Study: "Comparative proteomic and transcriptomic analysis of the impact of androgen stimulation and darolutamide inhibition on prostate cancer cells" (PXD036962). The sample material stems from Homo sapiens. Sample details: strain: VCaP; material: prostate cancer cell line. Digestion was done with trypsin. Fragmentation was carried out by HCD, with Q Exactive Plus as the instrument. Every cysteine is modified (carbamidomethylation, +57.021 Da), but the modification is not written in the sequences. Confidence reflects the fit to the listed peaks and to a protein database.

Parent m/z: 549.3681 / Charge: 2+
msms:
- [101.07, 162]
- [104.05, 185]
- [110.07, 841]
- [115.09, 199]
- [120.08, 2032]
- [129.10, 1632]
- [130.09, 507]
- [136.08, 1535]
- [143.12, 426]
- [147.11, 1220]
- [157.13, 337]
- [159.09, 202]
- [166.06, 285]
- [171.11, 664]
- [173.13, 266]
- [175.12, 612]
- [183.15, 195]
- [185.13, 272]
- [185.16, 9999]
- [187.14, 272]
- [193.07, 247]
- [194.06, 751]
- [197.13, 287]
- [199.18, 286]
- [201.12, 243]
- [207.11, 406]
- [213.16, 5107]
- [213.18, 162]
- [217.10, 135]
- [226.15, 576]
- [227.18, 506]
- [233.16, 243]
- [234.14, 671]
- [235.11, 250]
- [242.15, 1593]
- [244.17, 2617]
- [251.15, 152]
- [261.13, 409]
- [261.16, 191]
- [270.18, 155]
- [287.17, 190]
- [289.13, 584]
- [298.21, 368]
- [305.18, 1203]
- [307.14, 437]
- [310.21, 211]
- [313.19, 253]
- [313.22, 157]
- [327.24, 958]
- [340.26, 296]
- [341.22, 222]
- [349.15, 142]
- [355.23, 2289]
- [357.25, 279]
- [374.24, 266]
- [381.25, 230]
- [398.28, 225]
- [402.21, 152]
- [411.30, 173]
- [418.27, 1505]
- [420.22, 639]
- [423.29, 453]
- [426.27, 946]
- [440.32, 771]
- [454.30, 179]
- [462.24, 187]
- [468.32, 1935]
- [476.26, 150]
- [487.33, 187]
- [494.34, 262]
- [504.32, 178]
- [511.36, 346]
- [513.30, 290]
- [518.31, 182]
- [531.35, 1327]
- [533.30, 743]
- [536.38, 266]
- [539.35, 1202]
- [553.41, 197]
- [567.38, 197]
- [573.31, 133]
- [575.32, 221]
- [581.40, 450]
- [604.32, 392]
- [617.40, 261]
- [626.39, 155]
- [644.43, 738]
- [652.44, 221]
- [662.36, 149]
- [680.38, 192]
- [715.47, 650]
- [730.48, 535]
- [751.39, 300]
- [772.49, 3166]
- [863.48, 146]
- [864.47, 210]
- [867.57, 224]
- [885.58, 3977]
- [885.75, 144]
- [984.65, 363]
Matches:
1. IVLGAILLASK: 0.99
Bond coverage: 10 of 10; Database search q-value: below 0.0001; Precursor neutral mass: 1096.722 Da; Residues whose order the peaks leave open: none
What each peak is: 129.10: y1-H2O, 130.09: y1-NH3, 143.12: LG-CO internal, 147.11: y1, 157.13: AI-CO internal, 171.11: LG internal, 185.13: AI internal, 185.16: a2, 199.18: IL-CO internal, 213.16: b2, 227.18: IL internal, 234.14: y2, 242.15: LGA internal, 270.18: VLG internal, 287.17: y3-H2O, 298.21: AIL internal, 305.18: y3, 340.26: ILL internal, 341.22: VLGA internal, 355.23: LGAI internal, 411.30: AILL internal, 418.27: y4, 454.30: b5, 531.35: y5, 567.38: b6, 644.43: y6, 715.47: y7, 772.49: y8, 867.57: y9-H2O, 885.58: y9, 984.65: y10